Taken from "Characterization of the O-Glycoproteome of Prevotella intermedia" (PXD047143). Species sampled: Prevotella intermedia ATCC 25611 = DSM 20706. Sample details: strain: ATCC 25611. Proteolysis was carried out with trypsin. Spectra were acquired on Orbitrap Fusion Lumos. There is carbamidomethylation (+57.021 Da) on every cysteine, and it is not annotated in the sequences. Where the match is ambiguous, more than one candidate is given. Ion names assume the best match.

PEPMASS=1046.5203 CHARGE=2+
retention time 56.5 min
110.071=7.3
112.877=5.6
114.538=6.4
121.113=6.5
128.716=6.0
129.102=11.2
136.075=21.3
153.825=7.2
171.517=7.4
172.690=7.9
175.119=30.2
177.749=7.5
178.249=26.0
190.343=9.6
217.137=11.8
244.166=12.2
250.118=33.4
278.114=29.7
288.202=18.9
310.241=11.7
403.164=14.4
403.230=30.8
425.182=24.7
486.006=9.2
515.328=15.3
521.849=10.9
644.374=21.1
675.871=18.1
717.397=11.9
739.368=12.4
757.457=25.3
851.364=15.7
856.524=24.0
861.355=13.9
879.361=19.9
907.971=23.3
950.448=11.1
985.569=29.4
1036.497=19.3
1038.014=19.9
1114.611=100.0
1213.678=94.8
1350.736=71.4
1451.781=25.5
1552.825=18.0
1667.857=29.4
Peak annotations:
y1 175.119
y2 288.202
y4 515.328
y5 644.374
y6 757.457
y7 856.524
y8 985.569
y9 1114.611
y10 1213.678
y11 1350.736
y11(2+) 675.871
y12 1451.781
y13 1552.825
y14 1667.857
y15(2+) 907.971
b2 278.114
b3 425.182
b7 879.361
y12-H2O(2+) 717.397
b7-H2O 861.355
a2 250.118
a7 851.364
prec-NH3(2+) 1038.014
immonium H 110.071
immonium Y 136.075
ID: NYFDTTHVEEVIEQVIR (high)
Formula: C93H142N24O31
Monoisotopic mass: 2091.0273 Da
Mass error: -0.6 ppm
Intensity explained: 75%
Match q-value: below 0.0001
Neutral mass: 2091.026 Da
Residues the ladder does not order: N1-Y2, Q14-V15